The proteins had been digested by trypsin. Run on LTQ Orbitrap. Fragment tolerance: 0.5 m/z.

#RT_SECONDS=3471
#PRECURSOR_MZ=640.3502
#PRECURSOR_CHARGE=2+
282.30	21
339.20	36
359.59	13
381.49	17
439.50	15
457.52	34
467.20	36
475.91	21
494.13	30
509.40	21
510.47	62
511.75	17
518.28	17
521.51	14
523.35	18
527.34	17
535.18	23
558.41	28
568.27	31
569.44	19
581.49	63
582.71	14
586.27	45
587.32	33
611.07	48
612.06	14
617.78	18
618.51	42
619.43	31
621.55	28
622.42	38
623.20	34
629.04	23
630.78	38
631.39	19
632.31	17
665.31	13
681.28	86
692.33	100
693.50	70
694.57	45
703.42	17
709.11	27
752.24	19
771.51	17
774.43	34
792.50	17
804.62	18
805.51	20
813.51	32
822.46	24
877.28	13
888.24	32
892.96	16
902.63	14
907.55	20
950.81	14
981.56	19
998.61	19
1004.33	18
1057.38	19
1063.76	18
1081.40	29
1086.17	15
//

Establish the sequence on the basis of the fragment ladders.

The precursor m/z of 640.3502 at charge 2+ translates to a neutral mass of 1278.686 Da.

We read the y series from the C-terminus, starting from water plus a proton (19.018):
y? 282.30: +263.28 = an open gap
y? 381.49: +99.19 = V
y? 510.47: +128.98 = E
y? 581.49: +71.02 = A
y? 694.57: +113.08 = L/I
y? 822.46: +127.89 = K/Q
y? 950.81: +128.35 = K/Q
y? 1063.76: +112.95 = L/I
From: last y ion; to: whole peptide (MH+); difference: 215.93 = a gap that fits D + T, or E + S (order open)

In the b series, reading runs from the N-terminus and begins at a proton (1.007):
b? 586.27: +585.26 = an open gap
b? 998.61: +412.34 = an open gap
MH+ - H2O - last b ion: 263.07 = an open gap

Putting the steps together: <gap 215.93>L(K/Q)(K/Q)LAEV<gap 263.28>. This is not a full sequence. Mass does not tell L from I, so L stands for either.

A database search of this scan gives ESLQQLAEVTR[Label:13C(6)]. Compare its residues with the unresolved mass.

215.93: ES, 216.075 by calculation
263.28: TR[Label:13C(6)], 263.169 by calculation
Calculated mass 1278.688 Da; observed 1278.686 Da.

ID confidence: firm
Ions assigned:
- 282.30: y2
- 381.49: y3
- 475.91: y8(2+)
- 510.47: y4
- 581.49: y5
- 586.27: b5
- 631.39: precursor-18(2+)
- 694.57: y6
- 804.62: y7-18
- 822.46: y7
- 950.81: y8
- 981.56: b9-17
- 998.61: b9
- 1063.76: y9